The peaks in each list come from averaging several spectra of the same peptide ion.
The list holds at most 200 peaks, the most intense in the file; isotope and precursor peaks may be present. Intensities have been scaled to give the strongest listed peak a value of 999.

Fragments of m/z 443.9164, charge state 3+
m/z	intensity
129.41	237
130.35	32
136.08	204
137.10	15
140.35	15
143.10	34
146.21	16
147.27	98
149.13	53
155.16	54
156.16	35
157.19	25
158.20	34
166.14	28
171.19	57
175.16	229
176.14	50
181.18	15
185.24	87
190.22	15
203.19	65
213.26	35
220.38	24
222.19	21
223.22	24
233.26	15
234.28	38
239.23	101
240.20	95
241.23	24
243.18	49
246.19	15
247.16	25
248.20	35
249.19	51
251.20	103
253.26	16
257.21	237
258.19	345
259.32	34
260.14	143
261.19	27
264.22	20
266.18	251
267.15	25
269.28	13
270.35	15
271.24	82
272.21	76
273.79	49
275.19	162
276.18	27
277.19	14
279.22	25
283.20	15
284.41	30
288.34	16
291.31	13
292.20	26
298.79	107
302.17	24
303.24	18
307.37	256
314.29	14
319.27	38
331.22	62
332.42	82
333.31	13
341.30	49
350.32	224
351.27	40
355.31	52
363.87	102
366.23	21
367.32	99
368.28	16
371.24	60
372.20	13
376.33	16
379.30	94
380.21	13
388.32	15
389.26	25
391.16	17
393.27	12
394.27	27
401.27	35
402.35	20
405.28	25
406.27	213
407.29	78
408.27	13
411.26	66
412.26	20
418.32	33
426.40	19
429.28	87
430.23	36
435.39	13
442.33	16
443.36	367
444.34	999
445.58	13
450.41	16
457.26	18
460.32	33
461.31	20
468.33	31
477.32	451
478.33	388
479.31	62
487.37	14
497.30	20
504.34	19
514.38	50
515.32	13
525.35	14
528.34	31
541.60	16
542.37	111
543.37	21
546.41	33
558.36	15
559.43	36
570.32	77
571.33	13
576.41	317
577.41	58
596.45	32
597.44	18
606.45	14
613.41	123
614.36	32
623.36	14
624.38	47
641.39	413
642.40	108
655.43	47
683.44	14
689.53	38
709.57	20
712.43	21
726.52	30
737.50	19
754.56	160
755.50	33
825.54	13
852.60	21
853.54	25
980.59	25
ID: VIHQYLVAMQK (prob. 0.99)
Monoisotopic mass: 1328.7275 Da
Order taken from the database: none
Matched peaks:
| m/z | ion |
|---|---|
| 136.08 | imm(Y) |
| 147.27 | y1 |
| 185.24 | a2 |
| 213.26 | b2 |
| 239.23 | y4++ |
| 257.21 | y2-H2O |
| 258.19 | y2-NH3 |
| 275.19 | y2 |
| 350.32 | b3 |
| 351.27 | b3 isotope |
| 406.27 | y3 |
| 407.29 | y3 isotope |
| 411.26 | y10+++ |
| 477.32 | y4 |
| 576.41 | y5 |
| 577.41 | y5 isotope |
| 641.39 | b5 |
| 642.40 | b5 isotope |
| 689.53 | y6 |
| 754.56 | b6 |
| 755.50 | b6 isotope |
| 852.60 | y7 |
| 853.54 | b7 |
| 980.59 | y8 |

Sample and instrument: Sample source (organism): Zea mays. Fragmentation used: HCD. Fragment tolerance: 0.5 m/z.